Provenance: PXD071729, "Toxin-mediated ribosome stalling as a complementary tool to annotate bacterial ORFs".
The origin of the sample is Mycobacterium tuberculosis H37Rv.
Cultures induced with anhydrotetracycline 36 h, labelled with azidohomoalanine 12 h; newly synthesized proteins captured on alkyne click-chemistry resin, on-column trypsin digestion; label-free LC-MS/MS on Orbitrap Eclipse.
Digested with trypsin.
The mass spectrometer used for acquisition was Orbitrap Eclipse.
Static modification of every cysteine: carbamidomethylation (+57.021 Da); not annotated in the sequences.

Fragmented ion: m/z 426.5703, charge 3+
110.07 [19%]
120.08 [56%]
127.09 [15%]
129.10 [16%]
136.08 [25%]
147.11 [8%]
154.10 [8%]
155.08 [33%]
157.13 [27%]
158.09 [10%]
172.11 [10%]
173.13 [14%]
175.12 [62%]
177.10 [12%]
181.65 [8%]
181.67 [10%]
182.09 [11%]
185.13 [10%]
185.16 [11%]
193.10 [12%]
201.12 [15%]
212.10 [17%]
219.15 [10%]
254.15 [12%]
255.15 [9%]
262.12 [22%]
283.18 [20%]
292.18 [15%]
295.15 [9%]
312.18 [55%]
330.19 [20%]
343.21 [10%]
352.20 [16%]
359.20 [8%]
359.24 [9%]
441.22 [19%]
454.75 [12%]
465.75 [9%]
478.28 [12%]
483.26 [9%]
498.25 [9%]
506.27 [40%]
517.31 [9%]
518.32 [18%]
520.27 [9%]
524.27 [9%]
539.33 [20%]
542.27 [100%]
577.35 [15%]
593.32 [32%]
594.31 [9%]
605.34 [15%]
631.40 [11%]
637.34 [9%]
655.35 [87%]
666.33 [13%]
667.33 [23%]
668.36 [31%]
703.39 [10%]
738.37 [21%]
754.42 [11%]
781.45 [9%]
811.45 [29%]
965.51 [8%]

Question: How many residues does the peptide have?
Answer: 12 residues in total.

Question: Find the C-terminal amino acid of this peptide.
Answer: Arginine [R].

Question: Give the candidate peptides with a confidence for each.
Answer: QALGPGVITEHR
Match confidence: 0.99

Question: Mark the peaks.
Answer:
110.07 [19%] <immonium H>
120.08 [56%] <unknown>
127.09 [15%] <internal GP-CO>
129.10 [16%] <unknown>
136.08 [25%] <unknown>
147.11 [8%] <unknown>
154.10 [8%] <unknown>
155.08 [33%] <internal GP>
157.13 [27%] <internal AL-CO>
158.09 [10%] <y1-NH3>
172.11 [10%] <a2>
173.13 [14%] <unknown>
175.12 [62%] <y1>
177.10 [12%] <unknown>
181.65 [8%] <unknown>
181.67 [10%] <unknown>
182.09 [11%] <b2-H2O>
185.13 [10%] <internal AL>
185.16 [11%] <unknown>
193.10 [12%] <unknown>
201.12 [15%] <unknown>
212.10 [17%] <internal GPG>
219.15 [10%] <unknown>
254.15 [12%] <internal PGV>
255.15 [9%] <unknown>
262.12 [22%] <unknown>
283.18 [20%] <unknown>
292.18 [15%] <unknown>
295.15 [9%] <y2-NH3>
312.18 [55%] <y2>
330.19 [20%] <unknown>
343.21 [10%] <unknown>
352.20 [16%] <b4-H2O>
359.20 [8%] <unknown>
359.24 [9%] <unknown>
441.22 [19%] <y3>
454.75 [12%] <y8++>
465.75 [9%] <unknown>
478.28 [12%] <unknown>
483.26 [9%] <y9++>
498.25 [9%] <unknown>
506.27 [40%] <b6-H2O>
517.31 [9%] <unknown>
518.32 [18%] <unknown>
520.27 [9%] <unknown>
524.27 [9%] <unknown>
539.33 [20%] <unknown>
542.27 [100%] <y4>
577.35 [15%] <unknown>
593.32 [32%] <unknown>
594.31 [9%] <unknown>
605.34 [15%] <b7-H2O>
631.40 [11%] <unknown>
637.34 [9%] <y5-H2O>
655.35 [87%] <y5>
666.33 [13%] <unknown>
667.33 [23%] <unknown>
668.36 [31%] <unknown>
703.39 [10%] <unknown>
738.37 [21%] <unknown>
754.42 [11%] <y6>
781.45 [9%] <unknown>
811.45 [29%] <y7>
965.51 [8%] <y9>

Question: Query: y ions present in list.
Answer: y1, y2, y3, y4, y5, y6, y7, y8 and y9.

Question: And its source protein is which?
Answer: Conserved protein (Rv0310c, O07237), residues 71 to 82.

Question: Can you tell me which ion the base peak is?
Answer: At m/z 542.27 the ion is y4, which denotes the last 4 residues (TEHR), charge 1+.

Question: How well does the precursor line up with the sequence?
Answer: The mass error is +0.2 ppm, as the calculated m/z is 426.5702.